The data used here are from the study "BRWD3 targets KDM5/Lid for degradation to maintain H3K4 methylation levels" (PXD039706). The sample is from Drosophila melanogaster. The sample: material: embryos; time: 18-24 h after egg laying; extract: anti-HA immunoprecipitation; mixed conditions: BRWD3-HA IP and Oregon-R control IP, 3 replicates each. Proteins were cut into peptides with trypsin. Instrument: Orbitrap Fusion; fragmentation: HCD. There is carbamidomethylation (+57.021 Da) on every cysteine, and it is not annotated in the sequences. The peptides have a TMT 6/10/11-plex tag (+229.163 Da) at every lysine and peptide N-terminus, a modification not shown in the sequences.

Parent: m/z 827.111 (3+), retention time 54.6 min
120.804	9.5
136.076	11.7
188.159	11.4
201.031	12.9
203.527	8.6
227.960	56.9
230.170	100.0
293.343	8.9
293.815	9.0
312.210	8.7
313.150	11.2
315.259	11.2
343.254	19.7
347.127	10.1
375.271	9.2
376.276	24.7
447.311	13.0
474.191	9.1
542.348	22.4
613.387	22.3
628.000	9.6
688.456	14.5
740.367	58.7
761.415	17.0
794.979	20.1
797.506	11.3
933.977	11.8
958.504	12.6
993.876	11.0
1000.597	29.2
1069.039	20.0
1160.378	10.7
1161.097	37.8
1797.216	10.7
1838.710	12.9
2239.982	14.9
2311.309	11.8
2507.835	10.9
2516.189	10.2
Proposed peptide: LQAASEESYRDPTNLQAK
Reliability: 0.90
Other possibilities: none in contention
Modifications: only the fixed ones | Elemental formula: C101[13C]8H177N27[15N]2O36 | Backbone bonds with an ion: 8 of 17 | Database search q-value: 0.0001 | Source protein: Spectrin alpha chain (alpha-Spec, P13395) | Organism: Drosophila melanogaster | Neutral mass: 2478.311 Da | Order not fixed by the main ion series: Q2-A3, S5-E7, S8-D11, P12-N14, L15-Q16
Peak assignments:
* 136.076 = Y immonium
* 230.170 = tag ion
* 313.150 = int PTN
* 315.259 = a1
* 343.254 = b1
* 376.276 = y1
* 447.311 = y2
* 542.348 = b3
* 613.387 = b4
* 688.456 = y4
* 740.367 = b11^2
* 761.415 = y11^2
* 933.977 = y14^2
* 958.504 = b7
* 1000.597 = y7
* 1069.039 = y17^2